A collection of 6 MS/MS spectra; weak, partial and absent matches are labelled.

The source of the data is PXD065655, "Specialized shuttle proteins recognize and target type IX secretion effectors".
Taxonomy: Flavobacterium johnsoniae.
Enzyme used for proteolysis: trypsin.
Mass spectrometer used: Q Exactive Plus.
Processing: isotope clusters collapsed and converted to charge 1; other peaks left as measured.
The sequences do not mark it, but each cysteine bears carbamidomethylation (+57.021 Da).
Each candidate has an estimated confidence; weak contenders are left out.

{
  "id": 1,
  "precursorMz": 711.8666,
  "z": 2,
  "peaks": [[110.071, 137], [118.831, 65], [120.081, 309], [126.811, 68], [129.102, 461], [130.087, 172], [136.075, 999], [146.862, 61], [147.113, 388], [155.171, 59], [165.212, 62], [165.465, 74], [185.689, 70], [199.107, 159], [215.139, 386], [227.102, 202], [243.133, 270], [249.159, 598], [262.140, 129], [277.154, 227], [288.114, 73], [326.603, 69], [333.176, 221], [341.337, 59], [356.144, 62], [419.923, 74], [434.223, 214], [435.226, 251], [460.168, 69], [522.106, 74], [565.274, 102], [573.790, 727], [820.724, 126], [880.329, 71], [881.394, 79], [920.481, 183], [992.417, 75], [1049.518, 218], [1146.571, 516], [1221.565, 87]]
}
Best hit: YLPEEQQLFQK, 80%
Fragment matches:
m/z 120.081: immonium F
m/z 129.102: y1-H2O
m/z 130.087: y1-NH3
m/z 136.075: immonium Y
m/z 147.113: y1
m/z 199.107: internal-PE-CO
m/z 227.102: internal-PE
m/z 249.159: a2
m/z 277.154: b2
m/z 356.144: internal-PEE
m/z 565.274: y9-NH3^2+
m/z 573.790: y9^2+
m/z 920.481: y7
m/z 1049.518: y8
m/z 1146.571: y9

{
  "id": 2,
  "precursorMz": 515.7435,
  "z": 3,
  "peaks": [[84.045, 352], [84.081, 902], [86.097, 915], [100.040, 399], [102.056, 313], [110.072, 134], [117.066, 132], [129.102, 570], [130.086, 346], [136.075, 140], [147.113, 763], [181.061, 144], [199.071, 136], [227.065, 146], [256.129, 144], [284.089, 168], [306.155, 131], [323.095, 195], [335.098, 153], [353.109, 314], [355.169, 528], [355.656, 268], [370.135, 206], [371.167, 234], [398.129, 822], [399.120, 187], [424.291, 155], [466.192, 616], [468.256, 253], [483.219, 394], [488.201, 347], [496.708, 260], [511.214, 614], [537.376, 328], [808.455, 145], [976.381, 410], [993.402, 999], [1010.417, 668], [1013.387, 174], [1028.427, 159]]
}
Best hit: unknown

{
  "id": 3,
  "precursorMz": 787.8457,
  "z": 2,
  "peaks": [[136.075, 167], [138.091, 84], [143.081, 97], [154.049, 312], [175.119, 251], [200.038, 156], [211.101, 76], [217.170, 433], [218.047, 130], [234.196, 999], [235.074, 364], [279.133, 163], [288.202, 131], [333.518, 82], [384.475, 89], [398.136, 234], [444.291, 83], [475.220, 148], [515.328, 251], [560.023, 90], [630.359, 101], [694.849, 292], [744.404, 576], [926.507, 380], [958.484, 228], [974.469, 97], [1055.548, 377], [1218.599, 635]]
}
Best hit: unknown

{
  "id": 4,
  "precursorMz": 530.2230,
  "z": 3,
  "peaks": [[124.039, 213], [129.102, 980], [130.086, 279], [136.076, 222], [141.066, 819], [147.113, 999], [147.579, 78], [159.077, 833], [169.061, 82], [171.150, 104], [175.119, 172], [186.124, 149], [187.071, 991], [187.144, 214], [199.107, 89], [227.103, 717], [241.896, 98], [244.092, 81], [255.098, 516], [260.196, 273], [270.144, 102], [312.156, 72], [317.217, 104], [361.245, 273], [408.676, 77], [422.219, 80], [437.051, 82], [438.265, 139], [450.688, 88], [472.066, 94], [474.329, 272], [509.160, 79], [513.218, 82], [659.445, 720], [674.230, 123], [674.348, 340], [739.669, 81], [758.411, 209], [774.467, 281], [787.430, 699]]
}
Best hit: not identified

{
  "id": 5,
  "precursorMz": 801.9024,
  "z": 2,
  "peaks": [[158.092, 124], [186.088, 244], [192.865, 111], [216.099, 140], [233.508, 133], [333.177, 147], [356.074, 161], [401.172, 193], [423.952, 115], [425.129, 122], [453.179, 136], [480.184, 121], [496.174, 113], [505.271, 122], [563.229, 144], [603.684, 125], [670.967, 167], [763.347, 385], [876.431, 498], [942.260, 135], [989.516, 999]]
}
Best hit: none found

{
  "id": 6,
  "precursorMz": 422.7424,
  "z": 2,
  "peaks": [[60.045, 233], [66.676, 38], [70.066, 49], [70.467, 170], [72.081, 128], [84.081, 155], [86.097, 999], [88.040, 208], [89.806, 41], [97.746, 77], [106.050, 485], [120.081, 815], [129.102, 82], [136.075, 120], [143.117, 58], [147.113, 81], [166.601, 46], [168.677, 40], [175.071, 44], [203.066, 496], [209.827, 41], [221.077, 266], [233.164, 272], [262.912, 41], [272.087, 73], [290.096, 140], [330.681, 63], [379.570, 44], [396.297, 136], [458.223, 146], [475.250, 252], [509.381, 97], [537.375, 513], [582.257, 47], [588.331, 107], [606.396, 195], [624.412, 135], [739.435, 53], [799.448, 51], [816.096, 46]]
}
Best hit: none found